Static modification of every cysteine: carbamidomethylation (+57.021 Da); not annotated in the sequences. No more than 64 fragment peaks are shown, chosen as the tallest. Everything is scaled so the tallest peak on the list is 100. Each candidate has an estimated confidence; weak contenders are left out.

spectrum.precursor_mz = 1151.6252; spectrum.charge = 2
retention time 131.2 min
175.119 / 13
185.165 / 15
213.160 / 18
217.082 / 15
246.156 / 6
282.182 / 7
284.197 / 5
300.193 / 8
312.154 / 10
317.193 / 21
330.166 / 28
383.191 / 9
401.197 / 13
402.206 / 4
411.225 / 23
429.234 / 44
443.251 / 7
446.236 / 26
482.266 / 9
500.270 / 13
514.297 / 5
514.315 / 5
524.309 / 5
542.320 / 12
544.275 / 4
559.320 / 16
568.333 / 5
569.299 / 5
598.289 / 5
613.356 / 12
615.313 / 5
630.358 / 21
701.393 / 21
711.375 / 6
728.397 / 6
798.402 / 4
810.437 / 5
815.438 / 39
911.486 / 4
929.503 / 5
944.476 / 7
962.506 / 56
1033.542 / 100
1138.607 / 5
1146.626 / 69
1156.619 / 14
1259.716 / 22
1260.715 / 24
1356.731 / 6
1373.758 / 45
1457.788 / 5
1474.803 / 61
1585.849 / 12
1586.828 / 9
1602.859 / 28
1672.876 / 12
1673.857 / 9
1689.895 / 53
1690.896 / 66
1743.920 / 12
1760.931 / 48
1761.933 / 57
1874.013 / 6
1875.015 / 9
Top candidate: VISEIASQTNLLAFNAAIEAAR (0.99)
Modifications: none | Calculated monoisotopic mass: 2301.2329 Da | Error: +1.3 ppm | Matched intensity: 88% | Bond coverage: 20 of 21 | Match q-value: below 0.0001 | Precursor neutral mass: 2301.236 Da | Residues whose order the peaks leave open: V1-I2
Marked peaks: 175.119 [y1 +R], 246.156 [y2 +A], 317.193 [y3 +A], 446.236 [y4 +E], 559.320 [y5 +I], 630.358 [y6 +A], 701.393 [y7 +A], 815.438 [y8 +N], 962.506 [y9 +F], 1033.542 [y10 +A], 1146.626 [y11 +L], 1259.716 [y12 +L], 1373.758 [y13 +N], 1474.803 [y14 +T], 1602.859 [y15 +Q], 1689.895 [y16 +S], 1760.931 [y17 +A], 1874.013 [y18 +I], 213.160 [b2 +VI], 300.193 [b3 +S], 429.234 [b4 +E], 542.320 [b5 +I], 613.356 [b6 +A], 929.503 [b9 +SQT], 1156.619 [b11 +NL], 1743.920 [b17], 1356.731 [y13-NH3], 1457.788 [y14-NH3], 282.182 [b3-H2O], 411.225 [b4-H2O], 524.309 [b5-H2O], 810.437 [b8-H2O], 911.486 [b9-H2O], 1138.607 [b11-H2O], 185.165 [a2], 217.082 [int(SE)], 312.154 [int(ISE-H2O)], 330.166 [int(ISE)], 443.251 [int(ISEI)], 1260.715 [y12 isotope], 1690.896 [y16 isotope], 1761.933 [y17 isotope], 1875.015 [y18 isotope]

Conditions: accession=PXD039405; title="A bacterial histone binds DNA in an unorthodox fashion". Sample conditions: organism: Bdellovibrio bacteriovorus; material: cells; extract: whole cell extract; method: Q Exactive, HCD, 120 min gradient. Protease used: trypsin. The fragments were produced by HCD.